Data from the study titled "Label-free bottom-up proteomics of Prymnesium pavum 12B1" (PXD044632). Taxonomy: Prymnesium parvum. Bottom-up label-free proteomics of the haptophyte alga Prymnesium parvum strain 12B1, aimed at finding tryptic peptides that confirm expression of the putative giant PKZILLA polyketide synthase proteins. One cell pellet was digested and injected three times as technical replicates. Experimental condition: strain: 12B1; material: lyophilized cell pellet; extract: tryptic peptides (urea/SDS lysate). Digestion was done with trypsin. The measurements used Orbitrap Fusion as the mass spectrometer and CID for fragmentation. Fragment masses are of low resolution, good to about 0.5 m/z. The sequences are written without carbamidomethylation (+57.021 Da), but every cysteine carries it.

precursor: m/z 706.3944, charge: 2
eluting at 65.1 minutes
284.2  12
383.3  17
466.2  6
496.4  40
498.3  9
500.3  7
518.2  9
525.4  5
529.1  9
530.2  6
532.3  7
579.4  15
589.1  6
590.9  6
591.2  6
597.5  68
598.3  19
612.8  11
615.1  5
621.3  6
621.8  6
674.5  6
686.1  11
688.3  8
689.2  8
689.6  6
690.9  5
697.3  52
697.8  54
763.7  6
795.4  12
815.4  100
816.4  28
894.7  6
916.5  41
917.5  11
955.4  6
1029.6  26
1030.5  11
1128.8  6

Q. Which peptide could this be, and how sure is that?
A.
1. AVIVLTPEAGGAASR	0.99

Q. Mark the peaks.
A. b3 284.2 | b4 383.3 | b5 496.4 | y6-H2O 500.3 | y6 518.2 | b6-H2O 579.4 | b6 597.5 | b6 M+1 598.3 | precursor-H2O^2 697.8 | y9 815.4 | y9 M+1 816.4 | b9 894.7 | y10 916.5 | y10 M+1 917.5 | y11 1029.6 | y11 M+1 1030.5